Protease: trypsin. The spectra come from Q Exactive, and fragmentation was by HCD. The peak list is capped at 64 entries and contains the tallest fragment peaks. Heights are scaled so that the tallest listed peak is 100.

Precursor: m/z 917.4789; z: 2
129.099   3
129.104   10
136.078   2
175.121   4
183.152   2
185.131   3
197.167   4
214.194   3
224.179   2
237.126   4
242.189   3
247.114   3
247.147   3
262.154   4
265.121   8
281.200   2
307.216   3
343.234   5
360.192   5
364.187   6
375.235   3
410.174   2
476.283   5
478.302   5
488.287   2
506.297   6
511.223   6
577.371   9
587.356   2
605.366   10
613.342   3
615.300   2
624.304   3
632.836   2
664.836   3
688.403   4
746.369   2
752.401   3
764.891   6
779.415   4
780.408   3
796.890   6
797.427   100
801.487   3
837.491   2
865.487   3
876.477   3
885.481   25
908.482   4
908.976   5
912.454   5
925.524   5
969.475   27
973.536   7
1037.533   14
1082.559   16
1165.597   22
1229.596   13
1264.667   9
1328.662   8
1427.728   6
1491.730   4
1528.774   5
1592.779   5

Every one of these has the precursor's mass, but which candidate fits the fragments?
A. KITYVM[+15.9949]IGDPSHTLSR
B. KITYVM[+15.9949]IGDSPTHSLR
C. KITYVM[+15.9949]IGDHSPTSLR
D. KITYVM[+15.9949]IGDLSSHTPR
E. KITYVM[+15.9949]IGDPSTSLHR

A, sequence KITYVM[+15.9949]IGDPSHTLSR.

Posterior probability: 0.99
Peak annotations:
  175.121 y1+
  262.154 y2+
  375.235 y3+
  476.283 y4+
  613.342 y5+
  797.427 y7+
  912.454 y8+
  969.475 y9+
  1082.559 y10+
  1229.596 y11+
  615.300 y11++
  1328.662 y12+
  664.836 y12++
  1491.730 y13+
  746.369 y13++
  1592.779 y14+
  796.890 y14++
  242.189 b2+
  343.234 b3+
  506.297 b4+
  605.366 b5+
  752.401 b6+
  865.487 b7+
  1037.533 b9+
  779.415 y7-H2O+
  780.408 y7-NH3+
  1165.597 y11-CH4SO+
  1264.667 y12-CH4SO+
  632.836 y12-CH4SO++
  1427.728 y13-CH4SO+
  1528.774 y14-CH4SO+
  764.891 y14-CH4SO++
  224.179 b2-H2O+
  488.287 b4-H2O+
  587.356 b5-H2O+
  688.403 b6-CH4SO+
  801.487 b7-CH4SO+
  973.536 b9-CH4SO+
  214.194 a2+
  478.302 a4+
  577.371 a5+
  837.491 a7+
  885.481 p-CH4SO++
  908.482 p-H2O++
  908.976 p-NH3++
  364.187 int TYV
  410.174 int YVM[+15.9949]
  511.223 int TYVM[+15.9949]
  136.078 Y immonium